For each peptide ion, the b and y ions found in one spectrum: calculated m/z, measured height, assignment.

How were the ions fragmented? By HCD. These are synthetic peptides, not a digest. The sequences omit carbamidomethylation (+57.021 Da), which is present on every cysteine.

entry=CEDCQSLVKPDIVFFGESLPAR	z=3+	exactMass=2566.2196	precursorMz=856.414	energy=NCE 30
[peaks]
175.119 Th, 8.0 <y1>; 290.081 Th, 19.8 <b2>; 343.209 Th, 25.5 <y3>; 405.107 Th, 15.1 <b3>; 456.293 Th, 8.8 <y4>; 512.267 Th, 2.6 <y9++>;
543.325 Th, 25.5 <y5>; 565.138 Th, 8.7 <b4>; 666.782 Th, 8.6 <b11++>; 672.367 Th, 18.2 <y6>; 693.197 Th, 9.4 <b5>; 723.324 Th, 12.1 <b12++>;
724.383 Th, 3.8 <y13++>; 729.389 Th, 100.0 <y7>; 772.858 Th, 3.5 <b13++>; 780.229 Th, 4.7 <b6>; 788.430 Th, 36.4 <y14++>; 846.392 Th, 3.9 <b14++>;
876.457 Th, 70.6 <y8>; 893.313 Th, 11.8 <b7>; 894.506 Th, 3.7 <y16++>; 938.022 Th, 18.1 <y17++>; 992.381 Th, 27.2 <b8>; 1002.052 Th, 7.6 <y18++>;
1023.526 Th, 68.5 <y9>; 1082.067 Th, 14.2 <y19++>; 1122.594 Th, 22.5 <y10>; 1139.580 Th, 26.9 <y20++>; 1235.678 Th, 4.0 <y11>; 1350.705 Th, 2.9 <y12>;
1447.758 Th, 19.1 <y13>; 1544.708 Th, 3.5 <b13>

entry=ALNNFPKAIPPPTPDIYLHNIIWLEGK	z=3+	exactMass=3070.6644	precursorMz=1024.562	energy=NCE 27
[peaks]
147.113 Th, 28.4 <y1>; 185.128 Th, 7.3 <b2>; 204.134 Th, 40.6 <y2>; 299.171 Th, 7.7 <b3>; 333.177 Th, 23.1 <y3>; 393.219 Th, 15.7 <b7++>;
413.214 Th, 11.0 <b4>; 446.261 Th, 15.1 <y4>; 555.309 Th, 8.9 <y9++>; 560.283 Th, 43.6 <b5>; 632.340 Th, 27.8 <y5>; 693.382 Th, 8.3 <y11++>;
745.424 Th, 14.9 <y6>; 749.924 Th, 11.5 <y12++>; 785.430 Th, 10.2 <b7>; 855.964 Th, 19.1 <y14++>; 856.468 Th, 74.9 <b8>; 955.015 Th, 12.4 <y16++>;
969.552 Th, 100.0 <b9>; 972.551 Th, 18.9 <y8>; 1003.541 Th, 20.6 <y17++>; 1050.568 Th, 8.1 <b19++>; 1052.067 Th, 55.3 <y18++>; 1108.609 Th, 15.0 <y19++>;
1109.610 Th, 52.5 <y9>; 1222.694 Th, 14.5 <y10>; 1361.758 Th, 25.5 <b13>; 1385.758 Th, 7.7 <y11>

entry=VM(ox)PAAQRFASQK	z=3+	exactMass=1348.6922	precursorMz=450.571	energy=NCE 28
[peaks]
147.113 Th, 2.4 <y1>; 247.111 Th, 8.1 <b2>; 275.171 Th, 0.5 <y2>; 362.203 Th, 1.1 <y3>; 433.241 Th, 0.4 <y4>; 468.257 Th, 2.2 <y8++>;
503.775 Th, 3.0 <y9++>; 552.301 Th, 100.0 <y10++>; 580.309 Th, 0.6 <y5>; 625.819 Th, 4.5 <y11++>; 736.410 Th, 0.4 <y6>; 864.469 Th, 0.6 <y7>;
935.506 Th, 1.8 <y8>; 1006.543 Th, 1.3 <y9>

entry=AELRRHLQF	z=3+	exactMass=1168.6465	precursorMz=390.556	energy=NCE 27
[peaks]
166.086 Th, 45.6 <y1>; 201.087 Th, 5.6 <b2>; 294.145 Th, 1.7 <y2>; 313.690 Th, 2.9 <b5++>; 382.220 Th, 47.7 <b6++>; 438.762 Th, 53.5 <b7++>;
485.291 Th, 23.9 <y7++>; 502.791 Th, 100.0 <b8++>; 544.288 Th, 0.9 <y4>; 549.812 Th, 25.9 <y8++>; 626.373 Th, 7.3 <b5>; 763.432 Th, 0.9 <b6>